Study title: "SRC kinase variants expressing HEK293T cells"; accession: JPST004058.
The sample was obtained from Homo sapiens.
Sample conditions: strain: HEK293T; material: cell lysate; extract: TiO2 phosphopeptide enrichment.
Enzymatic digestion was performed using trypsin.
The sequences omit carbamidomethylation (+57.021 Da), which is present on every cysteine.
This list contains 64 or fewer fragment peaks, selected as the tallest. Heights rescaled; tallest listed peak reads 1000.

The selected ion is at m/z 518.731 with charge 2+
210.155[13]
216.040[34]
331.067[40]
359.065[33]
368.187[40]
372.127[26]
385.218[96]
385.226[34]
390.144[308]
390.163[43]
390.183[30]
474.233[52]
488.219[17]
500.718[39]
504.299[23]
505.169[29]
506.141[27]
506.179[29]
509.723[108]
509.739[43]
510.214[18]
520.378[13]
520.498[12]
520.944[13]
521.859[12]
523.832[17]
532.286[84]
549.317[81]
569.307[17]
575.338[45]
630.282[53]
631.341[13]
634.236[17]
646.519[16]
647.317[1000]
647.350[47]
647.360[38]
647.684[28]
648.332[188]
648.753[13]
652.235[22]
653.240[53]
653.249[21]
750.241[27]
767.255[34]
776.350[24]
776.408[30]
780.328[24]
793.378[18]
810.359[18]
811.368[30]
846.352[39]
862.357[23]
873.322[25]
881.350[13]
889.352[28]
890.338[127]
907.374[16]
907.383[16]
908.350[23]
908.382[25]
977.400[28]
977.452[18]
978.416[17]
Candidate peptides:
1. RLDFDY[+79.9663]K: 99%
Mods: phosphorylation on Y6
Chemical formula: C44H66N11O16P
Intensity explained: 60%
What each peak is: 216.04 (imm. Y(ph)) | 331.07 (int DY[+79.9663]-CO) | 359.07 (int DY[+79.9663]) | 368.19 (b3-NH3) | 385.22 (b3) | 390.14 (y2) | 505.17 (y3) | 509.72 (p-H2O++) | 510.21 (p-NH3++) | 532.29 (b4) | 630.28 (b5-NH3) | 634.24 (y4-H2O) | 647.32 (b5) | 652.24 (y4) | 750.24 (y5-NH3) | 767.26 (y5) | 873.32 (b6-NH3) | 890.34 (b6)